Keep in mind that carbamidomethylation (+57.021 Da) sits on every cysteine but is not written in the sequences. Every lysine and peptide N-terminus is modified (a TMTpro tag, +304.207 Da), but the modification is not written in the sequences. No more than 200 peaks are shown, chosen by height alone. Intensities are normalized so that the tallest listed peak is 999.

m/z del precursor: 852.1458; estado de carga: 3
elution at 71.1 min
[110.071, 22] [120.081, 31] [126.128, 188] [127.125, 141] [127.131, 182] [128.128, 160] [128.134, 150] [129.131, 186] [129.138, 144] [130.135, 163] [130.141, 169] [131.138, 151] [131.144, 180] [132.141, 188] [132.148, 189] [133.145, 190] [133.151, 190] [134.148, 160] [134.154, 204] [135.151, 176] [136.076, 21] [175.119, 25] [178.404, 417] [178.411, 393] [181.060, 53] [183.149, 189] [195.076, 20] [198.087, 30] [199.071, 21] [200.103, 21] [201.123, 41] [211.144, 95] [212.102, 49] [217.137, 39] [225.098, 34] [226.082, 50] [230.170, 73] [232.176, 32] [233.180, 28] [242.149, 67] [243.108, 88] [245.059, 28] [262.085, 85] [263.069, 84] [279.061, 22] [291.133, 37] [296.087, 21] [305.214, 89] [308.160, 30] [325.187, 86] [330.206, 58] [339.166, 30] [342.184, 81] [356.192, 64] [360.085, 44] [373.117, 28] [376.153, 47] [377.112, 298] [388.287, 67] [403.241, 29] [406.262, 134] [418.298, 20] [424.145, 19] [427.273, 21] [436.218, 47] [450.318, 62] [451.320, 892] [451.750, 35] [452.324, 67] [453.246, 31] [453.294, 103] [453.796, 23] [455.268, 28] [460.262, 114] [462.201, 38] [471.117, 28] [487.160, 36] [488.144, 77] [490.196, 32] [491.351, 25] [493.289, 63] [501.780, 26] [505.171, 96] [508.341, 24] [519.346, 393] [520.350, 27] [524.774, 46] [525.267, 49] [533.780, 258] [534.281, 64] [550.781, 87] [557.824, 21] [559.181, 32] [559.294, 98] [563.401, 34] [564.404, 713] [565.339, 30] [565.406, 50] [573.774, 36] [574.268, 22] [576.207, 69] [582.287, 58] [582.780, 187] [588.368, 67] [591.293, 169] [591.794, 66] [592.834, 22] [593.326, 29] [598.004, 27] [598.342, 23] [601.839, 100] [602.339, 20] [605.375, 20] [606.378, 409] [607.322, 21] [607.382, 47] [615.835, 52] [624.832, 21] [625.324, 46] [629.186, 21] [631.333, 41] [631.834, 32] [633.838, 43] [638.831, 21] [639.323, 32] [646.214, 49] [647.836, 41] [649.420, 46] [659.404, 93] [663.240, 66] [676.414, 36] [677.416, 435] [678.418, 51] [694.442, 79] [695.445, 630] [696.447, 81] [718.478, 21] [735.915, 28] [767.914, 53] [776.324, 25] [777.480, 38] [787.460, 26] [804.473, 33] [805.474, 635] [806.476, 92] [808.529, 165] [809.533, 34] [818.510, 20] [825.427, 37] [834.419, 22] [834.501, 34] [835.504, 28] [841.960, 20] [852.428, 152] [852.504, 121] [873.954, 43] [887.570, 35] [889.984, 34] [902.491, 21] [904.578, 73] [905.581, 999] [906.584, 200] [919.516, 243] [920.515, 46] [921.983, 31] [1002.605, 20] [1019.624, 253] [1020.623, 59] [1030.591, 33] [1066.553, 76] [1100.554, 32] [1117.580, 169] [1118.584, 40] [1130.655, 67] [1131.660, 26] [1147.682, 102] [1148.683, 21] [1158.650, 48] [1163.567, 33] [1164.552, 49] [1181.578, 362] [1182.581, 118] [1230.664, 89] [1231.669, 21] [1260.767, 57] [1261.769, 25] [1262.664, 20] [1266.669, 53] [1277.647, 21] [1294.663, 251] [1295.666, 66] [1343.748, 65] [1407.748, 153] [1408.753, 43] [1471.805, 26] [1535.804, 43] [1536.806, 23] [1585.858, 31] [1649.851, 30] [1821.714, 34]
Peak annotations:
451.320	y1
564.404	y2
695.445	y3
808.529	y4
905.581	y5
453.294	y5++
1019.624	y6
1147.682	y7
1260.767	y8
406.262	b1
519.346	b2
606.378	b3
677.416	b4
805.474	b5
919.516	b6
1066.553	b7
1181.578	b8
1294.663	b9
1407.748	b10
1535.804	b11
1649.851	b12
1002.605	y6-NH3
1130.655	y7-NH3
588.368	b3-H2O
659.404	b4-H2O
787.460	b5-H2O
902.491	b6-NH3
1117.580	b8-CH4SO
1163.567	b8-H2O
1164.552	b8-NH3
1230.664	b9-CH4SO
1277.647	b9-NH3
1343.748	b10-CH4SO
1471.805	b11-CH4SO
1585.858	b12-CH4SO
491.351	a2
649.420	a4
777.480	a5
1266.669	a9
183.149	int PL-CO
200.103	int AQ
201.123	int IS
211.144	int PL
212.102	int NP
242.149	int LQ
243.108	int QN
262.085	int NM(ox)
263.069	int M(ox)D
325.187	int NPL
342.184	int PLM
356.192	int LQN
376.153	int M(ox)DI
377.112	int NM(ox)D
453.246	int LQNP
455.268	int PLMI
490.196	int NM(ox)DI
505.171	int QNM(ox)D
305.214	cleaved tag
126.128	tag reporter
127.125	tag reporter
127.131	tag reporter
128.128	tag reporter
128.134	tag reporter
129.131	tag reporter
129.138	tag reporter
130.135	tag reporter
130.141	tag reporter
131.138	tag reporter
131.144	tag reporter
132.141	tag reporter
132.148	tag reporter
133.145	tag reporter
133.151	tag reporter
134.148	tag reporter
134.154	tag reporter
135.151	tag reporter
452.324	y1 13C
453.796	y5++ 13C
520.350	b2 13C
565.406	y2 13C
607.382	b3 13C
678.418	b4 13C
696.447	y3 13C
806.476	b5 13C
809.533	y4 13C
906.584	y5 13C
920.515	b6 13C
1020.623	y6 13C
1118.584	b8-CH4SO 13C
1131.660	y7-NH3 13C
1148.683	y7 13C
1182.581	b8 13C
1231.669	b9-CH4SO 13C
1261.769	y8 13C
1295.666	b9 13C
1408.753	b10 13C
1536.806	b11 13C
Match: TISAQNM(ox)DILQNPLMIK
Confidence: 0.99
Alternative assignments: none
Mods: oxidation on M7
Molecular formula: C99[13C]14H194N24[15N]4O33S2
Calculated monoisotopic mass: 2553.4156 Da
Precursor mass error: +0.0 ppm
Matched intensity: 72%
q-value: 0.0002
Source protein: Alpha-N-acetylgalactosaminidase (NAGA, P17050)
Protein positions: 288-304
Organism: Homo sapiens
Order taken from the database: none

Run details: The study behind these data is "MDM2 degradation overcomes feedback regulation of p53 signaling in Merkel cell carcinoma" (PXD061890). Species sampled: Homo sapiens. Peptides were produced with trypsin as the protease. Mass spectrometer Orbitrap Fusion Lumos, fragmentation HCD.